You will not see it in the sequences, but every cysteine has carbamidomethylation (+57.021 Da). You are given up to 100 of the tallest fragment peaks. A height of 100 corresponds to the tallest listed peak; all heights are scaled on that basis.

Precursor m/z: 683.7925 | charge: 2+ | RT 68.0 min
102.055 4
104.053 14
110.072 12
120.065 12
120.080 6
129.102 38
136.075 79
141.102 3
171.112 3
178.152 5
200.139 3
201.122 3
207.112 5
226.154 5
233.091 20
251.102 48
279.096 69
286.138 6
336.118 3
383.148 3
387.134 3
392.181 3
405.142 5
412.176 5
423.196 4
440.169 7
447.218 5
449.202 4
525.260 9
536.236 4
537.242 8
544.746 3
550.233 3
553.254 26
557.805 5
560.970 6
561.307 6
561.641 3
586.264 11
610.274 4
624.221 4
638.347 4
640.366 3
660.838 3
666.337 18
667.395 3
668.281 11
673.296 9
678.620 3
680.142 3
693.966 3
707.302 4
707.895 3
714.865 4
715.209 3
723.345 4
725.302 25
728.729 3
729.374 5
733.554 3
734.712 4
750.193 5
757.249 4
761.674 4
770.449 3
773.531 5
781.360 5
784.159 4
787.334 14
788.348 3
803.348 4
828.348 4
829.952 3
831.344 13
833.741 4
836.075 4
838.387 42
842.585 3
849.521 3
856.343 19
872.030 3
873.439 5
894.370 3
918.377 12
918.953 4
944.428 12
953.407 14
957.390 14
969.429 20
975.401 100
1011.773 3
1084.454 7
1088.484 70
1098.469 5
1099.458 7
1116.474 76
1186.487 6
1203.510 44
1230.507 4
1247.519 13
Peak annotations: 120.065 = y1, 251.102 = y2, 536.236 = y5, 673.296 = y6, 787.334 = y7, 918.377 = y8, 975.401 = y9, 1088.484 = y10, 544.746 = y10 2+, 1203.510 = y11, 279.096 = b2, 392.181 = b3, 449.202 = b4, 831.344 = b7, 944.428 = b8, 1116.474 = b10, 1247.519 = b11, 102.055 = y1-H2O, 405.142 = y4-H2O, 957.390 = y9-H2O, 1186.487 = y11-NH3, 1098.469 = b10-H2O, 1099.458 = b10-NH3, 550.233 = b10-NH3 2+, 803.348 = a7, 171.112 = LG internal, 286.138 = DLG internal, 383.148 = MNH internal, 423.196 = HLGD internal, 440.169 = GMNH internal, 104.053 = immonium M, 110.072 = immonium H, 136.075 = immonium Y
First choice: YDLGMNHLGDMT - very strong
Elemental formula: C57H87N15O20S2
Calculated monoisotopic mass: 1365.5693 Da
Mass error: +0.8 ppm
Share of listed intensity explained: 59%
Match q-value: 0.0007

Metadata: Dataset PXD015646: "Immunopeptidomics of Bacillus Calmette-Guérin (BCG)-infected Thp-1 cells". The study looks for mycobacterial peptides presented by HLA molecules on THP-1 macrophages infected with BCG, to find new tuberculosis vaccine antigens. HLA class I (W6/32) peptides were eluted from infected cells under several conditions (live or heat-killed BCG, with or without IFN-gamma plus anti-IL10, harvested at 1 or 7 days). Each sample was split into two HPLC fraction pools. Recorded for this sample: organism: Homo sapiens infected with Mycobacterium bovis BCG; strain: THP-1; material: macrophage-like cells (PMA-differentiated); treatment: infection with BCG-GFP; extract: HLA class I-bound peptides (W6/32 immunoprecipitation); fraction: pooled even HPLC fractions. The peptides under study were measured in the absence of a protease digestion step. Run on Orbitrap Fusion Lumos.